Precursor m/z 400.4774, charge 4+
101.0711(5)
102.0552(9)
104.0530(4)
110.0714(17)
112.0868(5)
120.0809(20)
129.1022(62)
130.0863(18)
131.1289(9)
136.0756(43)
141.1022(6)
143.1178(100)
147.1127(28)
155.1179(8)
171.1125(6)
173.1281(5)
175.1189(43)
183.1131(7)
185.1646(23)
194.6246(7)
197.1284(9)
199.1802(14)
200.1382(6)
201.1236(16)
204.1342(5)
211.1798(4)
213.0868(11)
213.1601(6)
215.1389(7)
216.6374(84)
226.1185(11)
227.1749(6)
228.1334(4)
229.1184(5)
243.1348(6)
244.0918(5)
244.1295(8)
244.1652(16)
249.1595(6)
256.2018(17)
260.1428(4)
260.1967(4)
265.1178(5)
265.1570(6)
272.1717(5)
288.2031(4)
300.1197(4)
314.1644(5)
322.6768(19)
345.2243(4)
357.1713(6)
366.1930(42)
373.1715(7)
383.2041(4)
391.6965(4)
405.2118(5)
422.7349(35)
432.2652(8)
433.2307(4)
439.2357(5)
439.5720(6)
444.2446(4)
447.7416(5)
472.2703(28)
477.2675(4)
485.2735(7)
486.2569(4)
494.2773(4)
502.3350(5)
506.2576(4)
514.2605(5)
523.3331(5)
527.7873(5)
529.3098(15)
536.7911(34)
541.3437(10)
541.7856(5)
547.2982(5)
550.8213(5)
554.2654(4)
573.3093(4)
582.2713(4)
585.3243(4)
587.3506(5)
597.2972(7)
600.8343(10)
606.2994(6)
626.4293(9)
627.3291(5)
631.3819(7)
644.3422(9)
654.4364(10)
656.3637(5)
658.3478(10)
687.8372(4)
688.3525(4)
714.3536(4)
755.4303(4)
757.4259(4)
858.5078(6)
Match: [Carbamidomethyl]-LIDKEVISPDTRR - low / LID[Carbamidomethyl]KEVISPDTRR - very low / LIDK[Carbamidomethyl]EVISPDTRR - very low
The fragments leave the site open.
From protein: NADH-cytochrome b5 reductase 3 (Cyb5r3, Q9DCN2)
Neutral mass: 1597.880 Da
Fragment annotation (first sequence):
* 102.0552 = imm E
* 112.0868 = imm R-NH3
* 143.1178 = a1
* 171.1125 = b1
* 173.1281 = int(IS-CO)
* 175.1189 = y1
* 183.1131 = int(IS-H2O)
* 185.1646 = int(VI-CO)
* 201.1236 = int(IS)
* 213.0868 = int(PD)
* 213.1601 = int(VI)
* 216.6374 = y3++
* 229.1184 = int(ID)
* 244.1295 = int(DK)
* 256.2018 = a2
* 300.1197 = int(SPD)
* 314.1644 = y5-NH3++
* 322.6768 = y5++
* 366.1930 = y6++
* 373.1715 = int(DKE)
* 422.7349 = y7++
* 432.2652 = y3
* 439.2357 = y11+++
* 439.5720 = y11+++ iso1
* 472.2703 = y8++
* 486.2569 = int(IDKE)
* 527.7873 = y9-H2O++
* 536.7911 = y9++
* 547.2982 = y4
* 600.8343 = y10++
* 644.3422 = y5
* 656.3637 = b5
* 658.3478 = y11++
* 714.3536 = y6-NH3
* 755.4303 = b6

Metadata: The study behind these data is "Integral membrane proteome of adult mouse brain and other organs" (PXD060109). The biological material was derived from Mus musculus. Experimental condition: genotype: wild type; material: bladder; extract: integral membrane fraction (carbonate-extracted); time: adult. Proteins were proteolysed with trypsin.